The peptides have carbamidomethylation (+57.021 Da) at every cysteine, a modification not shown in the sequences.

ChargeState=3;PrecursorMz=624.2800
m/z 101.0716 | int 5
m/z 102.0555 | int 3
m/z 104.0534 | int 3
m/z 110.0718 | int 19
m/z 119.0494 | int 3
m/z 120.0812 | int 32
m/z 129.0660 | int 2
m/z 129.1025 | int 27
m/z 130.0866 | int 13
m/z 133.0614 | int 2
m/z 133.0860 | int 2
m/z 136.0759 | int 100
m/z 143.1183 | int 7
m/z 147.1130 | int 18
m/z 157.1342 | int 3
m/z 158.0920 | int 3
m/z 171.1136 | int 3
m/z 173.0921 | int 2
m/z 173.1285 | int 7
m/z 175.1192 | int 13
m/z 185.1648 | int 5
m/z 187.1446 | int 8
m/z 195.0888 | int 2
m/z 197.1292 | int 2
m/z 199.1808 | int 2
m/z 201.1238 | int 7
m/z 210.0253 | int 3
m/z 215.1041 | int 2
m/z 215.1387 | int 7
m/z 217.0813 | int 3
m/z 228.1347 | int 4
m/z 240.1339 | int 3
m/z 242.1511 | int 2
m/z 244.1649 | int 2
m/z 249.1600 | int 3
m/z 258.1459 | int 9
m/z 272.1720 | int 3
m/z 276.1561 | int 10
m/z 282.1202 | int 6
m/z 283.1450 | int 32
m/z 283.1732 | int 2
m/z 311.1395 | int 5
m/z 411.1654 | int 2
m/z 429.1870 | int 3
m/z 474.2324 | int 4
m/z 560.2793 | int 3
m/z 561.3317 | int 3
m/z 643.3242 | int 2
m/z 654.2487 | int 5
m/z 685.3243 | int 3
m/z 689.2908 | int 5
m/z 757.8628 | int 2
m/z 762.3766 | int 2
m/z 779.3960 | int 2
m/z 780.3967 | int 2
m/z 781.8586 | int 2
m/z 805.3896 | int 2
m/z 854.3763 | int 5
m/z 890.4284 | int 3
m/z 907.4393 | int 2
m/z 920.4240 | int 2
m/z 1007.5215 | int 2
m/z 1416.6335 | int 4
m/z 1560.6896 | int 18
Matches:
1. YFSGHENEQW[Dioxidation]TAIEK (90%)
Mods: dioxidation on W10 | Elemental formula: C83H115N21O29 | Calculated monoisotopic mass: 1869.8170 Da | Mass error: +0.6 ppm | Intensity explained: 70% | Bond coverage: 8 of 14 | Observed mass: 1869.818 Da | Order taken from the database: S3-G4, H5-E8, T11-I13
Explained peaks:
136.0759: imm(Y)
283.1450: a2
120.0812: imm(F)
129.1025: y1-H2O
110.0718: imm(H)
147.1130: y1
1560.6896: y13
130.0866: y1-NH3
276.1561: y2
258.1459: y2-H2O
282.1202: int(SGH)
854.3763: y14(2+)
101.0716: imm(Q)
311.1395: b2
1416.6335: y11
102.0555: imm(E)
561.3317: y5
429.1870: int(FSGH)
890.4284: y7-NH3
411.1654: int(SGHE)
907.4393: y7
762.3766: y6-NH3
195.0888: int(GH)
779.3960: y6
173.0921: int(TA)

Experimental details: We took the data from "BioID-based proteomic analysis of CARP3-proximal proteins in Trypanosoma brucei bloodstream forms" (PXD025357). Biological source: Trypanosoma brucei. Sample conditions: material: cells; time: bloodstream form. Enzymatic digestion was performed using trypsin. Instrument of acquisition: Q Exactive. Note that fragments of known charge are reported as if singly charged.